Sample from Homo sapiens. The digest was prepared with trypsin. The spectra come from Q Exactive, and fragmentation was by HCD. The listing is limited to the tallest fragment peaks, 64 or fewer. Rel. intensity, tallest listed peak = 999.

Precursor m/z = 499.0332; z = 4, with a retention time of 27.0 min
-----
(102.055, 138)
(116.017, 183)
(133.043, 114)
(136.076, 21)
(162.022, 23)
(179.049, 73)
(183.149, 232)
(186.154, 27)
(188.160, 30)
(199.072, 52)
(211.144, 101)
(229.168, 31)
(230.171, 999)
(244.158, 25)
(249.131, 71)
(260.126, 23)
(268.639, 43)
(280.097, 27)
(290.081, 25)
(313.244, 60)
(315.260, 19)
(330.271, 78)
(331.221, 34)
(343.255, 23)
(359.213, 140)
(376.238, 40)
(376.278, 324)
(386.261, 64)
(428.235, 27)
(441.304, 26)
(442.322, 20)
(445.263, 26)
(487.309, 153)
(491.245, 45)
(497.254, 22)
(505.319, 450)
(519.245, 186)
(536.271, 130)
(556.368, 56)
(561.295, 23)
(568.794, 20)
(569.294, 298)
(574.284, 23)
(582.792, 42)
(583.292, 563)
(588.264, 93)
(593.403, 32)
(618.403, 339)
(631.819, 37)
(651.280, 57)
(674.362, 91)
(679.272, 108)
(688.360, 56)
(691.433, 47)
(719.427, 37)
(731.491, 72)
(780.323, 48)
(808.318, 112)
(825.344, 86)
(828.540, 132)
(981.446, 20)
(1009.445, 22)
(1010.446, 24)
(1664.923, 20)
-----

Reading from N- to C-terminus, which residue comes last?
Lysine (K).

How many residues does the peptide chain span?
Length: 10 residues.

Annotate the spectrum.
y1 +K[+229.1629]	376.28
y2 +E	505.32
y3 +L	618.40
y4 +L	731.49
y5 +P	828.54
y6(2+) +K[+229.1629]	593.40
b1 +[+229.1629]-E	359.21
b2 +C[+57.0215]	519.25
b3 +C[+57.0215]	679.27
b4 +E	808.32
b5(2+) +K[+229.1629]	583.29
b6(2+) +P	631.82
b7(2+) +L	688.36
y2-H2O	487.31
y2-H2O(2+)	244.16
b5-H2O(2+)	574.28
a1	331.22
a2	491.25
a3	651.28
a4	780.32
int PL-CO	183.15
int PL	211.14
int C[+57.0215]E	290.08
imm(E)	102.06
imm(C(cam))	133.04
tag ion	230.17

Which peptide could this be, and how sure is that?
[+229.1629]-EC[+57.0215]C[+57.0215]EK[+229.1629]PLLEK[+229.1629], 0.99

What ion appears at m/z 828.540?
m/z 828.540 corresponds to y5, i.e. the last 5 residues (PLLEK), charge 1+.

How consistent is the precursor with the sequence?
Theoretical m/z = 499.0321, thus error = +2.2 ppm.

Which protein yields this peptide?
Albumin (ALB, P02768), residues 301 to 310.

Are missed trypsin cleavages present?
No, none.